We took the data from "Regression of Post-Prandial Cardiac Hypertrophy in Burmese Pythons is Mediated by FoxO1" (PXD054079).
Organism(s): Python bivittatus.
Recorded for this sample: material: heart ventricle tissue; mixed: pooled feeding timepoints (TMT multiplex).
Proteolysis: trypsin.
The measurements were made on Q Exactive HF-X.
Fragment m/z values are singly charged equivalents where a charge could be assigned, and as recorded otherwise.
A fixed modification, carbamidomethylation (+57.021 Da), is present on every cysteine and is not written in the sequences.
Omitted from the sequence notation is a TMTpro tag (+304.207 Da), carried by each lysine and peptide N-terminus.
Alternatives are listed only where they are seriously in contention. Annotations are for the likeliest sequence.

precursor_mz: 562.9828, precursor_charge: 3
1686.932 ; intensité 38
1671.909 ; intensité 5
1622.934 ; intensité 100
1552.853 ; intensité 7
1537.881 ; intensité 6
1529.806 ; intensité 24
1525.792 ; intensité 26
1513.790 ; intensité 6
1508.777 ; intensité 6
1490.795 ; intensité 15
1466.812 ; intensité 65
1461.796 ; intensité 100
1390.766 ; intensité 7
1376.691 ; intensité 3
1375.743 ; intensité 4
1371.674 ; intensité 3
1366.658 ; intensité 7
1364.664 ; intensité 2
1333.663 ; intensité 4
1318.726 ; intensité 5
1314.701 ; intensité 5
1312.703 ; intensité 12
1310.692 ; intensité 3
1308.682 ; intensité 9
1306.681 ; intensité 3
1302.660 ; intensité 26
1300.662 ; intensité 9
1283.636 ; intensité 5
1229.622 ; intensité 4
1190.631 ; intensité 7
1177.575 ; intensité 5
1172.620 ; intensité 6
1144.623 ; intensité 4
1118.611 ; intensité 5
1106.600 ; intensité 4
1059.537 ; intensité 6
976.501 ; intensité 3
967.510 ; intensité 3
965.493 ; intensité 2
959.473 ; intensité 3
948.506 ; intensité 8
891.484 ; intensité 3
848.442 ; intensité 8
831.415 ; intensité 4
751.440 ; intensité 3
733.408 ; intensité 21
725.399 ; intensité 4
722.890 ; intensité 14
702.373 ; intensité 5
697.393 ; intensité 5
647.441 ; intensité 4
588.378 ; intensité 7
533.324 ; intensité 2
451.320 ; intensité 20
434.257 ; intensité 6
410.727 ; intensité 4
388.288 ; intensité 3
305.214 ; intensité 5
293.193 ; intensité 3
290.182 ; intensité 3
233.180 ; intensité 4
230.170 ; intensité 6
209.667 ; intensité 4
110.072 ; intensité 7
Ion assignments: whole tag at 305.214 | b1 at 434.257 | y1 at 451.320 | y3-CH4SO at 647.441 | b3-NH3 at 702.373 | b4-NH3 at 831.415 | b4 at 848.442 | a5 at 948.506 | b5-NH3 at 959.473 | b5 at 976.501 | b6-CH4SO at 1059.537 | b7-CH4SO at 1172.620 | p at 1686.932
Sequence: EREEQM[Oxidation]LK
Conf.: 90%
Modified residues: oxidation on M6; Chemical formula: C59[13C]14H125N15[15N]4O23S; Calculated mass: 1685.9268 Da; Mass error: -0.1 ppm; Matched intensity: 16%; Cleavages seen: 4 of 7; Observed mass: 1685.927 Da; Stretches of unproven order: R2-E4, M6-L7